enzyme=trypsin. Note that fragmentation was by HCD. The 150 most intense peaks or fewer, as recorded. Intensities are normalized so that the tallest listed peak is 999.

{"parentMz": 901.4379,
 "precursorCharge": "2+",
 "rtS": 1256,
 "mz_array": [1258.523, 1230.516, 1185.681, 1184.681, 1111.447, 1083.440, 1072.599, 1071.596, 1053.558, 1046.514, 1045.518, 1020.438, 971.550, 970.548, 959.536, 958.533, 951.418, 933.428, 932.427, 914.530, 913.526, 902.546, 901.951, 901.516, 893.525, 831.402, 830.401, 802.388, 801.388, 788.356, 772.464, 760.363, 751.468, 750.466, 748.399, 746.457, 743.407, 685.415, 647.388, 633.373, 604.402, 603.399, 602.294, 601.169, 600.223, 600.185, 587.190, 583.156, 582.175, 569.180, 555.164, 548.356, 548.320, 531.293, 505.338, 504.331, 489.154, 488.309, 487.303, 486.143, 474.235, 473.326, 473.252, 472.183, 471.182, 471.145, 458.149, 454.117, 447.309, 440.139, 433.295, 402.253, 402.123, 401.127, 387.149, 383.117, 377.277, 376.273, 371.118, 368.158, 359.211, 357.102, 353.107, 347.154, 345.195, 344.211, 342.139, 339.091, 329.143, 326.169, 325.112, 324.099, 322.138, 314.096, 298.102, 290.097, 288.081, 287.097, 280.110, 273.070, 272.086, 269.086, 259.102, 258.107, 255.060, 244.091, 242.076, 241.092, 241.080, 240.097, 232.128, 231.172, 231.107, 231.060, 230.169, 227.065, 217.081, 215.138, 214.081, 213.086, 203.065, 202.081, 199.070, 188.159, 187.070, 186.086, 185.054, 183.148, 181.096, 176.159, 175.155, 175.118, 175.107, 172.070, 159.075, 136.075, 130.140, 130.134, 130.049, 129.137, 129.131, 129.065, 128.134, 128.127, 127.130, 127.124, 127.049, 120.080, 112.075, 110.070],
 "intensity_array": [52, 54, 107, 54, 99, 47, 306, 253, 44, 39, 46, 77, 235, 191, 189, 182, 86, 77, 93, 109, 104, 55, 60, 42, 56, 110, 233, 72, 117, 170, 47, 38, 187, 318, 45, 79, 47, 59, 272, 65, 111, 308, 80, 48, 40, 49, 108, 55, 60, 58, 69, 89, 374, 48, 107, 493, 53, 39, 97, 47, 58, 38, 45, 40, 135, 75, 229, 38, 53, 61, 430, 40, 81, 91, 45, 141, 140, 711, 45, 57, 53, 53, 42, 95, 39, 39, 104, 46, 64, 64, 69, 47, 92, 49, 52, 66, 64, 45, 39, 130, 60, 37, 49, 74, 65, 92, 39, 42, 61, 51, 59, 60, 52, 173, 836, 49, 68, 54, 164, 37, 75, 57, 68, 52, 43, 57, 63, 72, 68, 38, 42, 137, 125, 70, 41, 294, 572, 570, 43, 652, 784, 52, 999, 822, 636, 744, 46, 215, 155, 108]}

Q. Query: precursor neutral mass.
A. 1800.861 Da, the result of (m/z minus 1.00728) times 2.

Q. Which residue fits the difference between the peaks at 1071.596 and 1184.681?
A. That is a gap of 113.085, so it matches leucine or isoleucine (L/I) (residue mass 113.084).

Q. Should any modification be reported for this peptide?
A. Yes. Modification(s): a TMT 6/10/11-plex tag on K14.

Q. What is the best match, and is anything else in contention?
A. DDGNSEITGYFVQK(tmt) (almost certain, 99%)

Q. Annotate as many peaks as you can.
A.
376.27,y1 +K(tmt)
504.33,y2 +Q
603.40,y3 +V
750.47,y4 +F
913.53,y5 +Y
970.55,y6 +G
1071.60,y7 +T
1184.68,y8 +I
231.06,b2 +DD
288.08,b3 +G
402.12,b4 +N
489.15,b5 +S
487.30,y2-NH3
471.15,b5-H2O
600.19,b6-H2O
601.17,b6-NH3
203.07,a2
241.09,int. GNS-H2O
259.10,int. GNS
287.10,int. DGN
322.14,int. TGY
368.16,int. GYF
120.08,imm F
136.08,imm Y
230.17,whole tag
127.12,reporter ion
127.13,reporter ion
128.13,reporter ion
128.13,reporter ion
129.13,reporter ion
129.14,reporter ion
130.13,reporter ion
130.14,reporter ion
231.17,whole tag iso1
377.28,y1 iso1
488.31,y2-NH3 iso1
505.34,y2 iso1
604.40,y3 iso1
751.47,y4 iso1
914.53,y5 iso1
1072.60,y7 iso1

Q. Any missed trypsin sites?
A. Count: 0.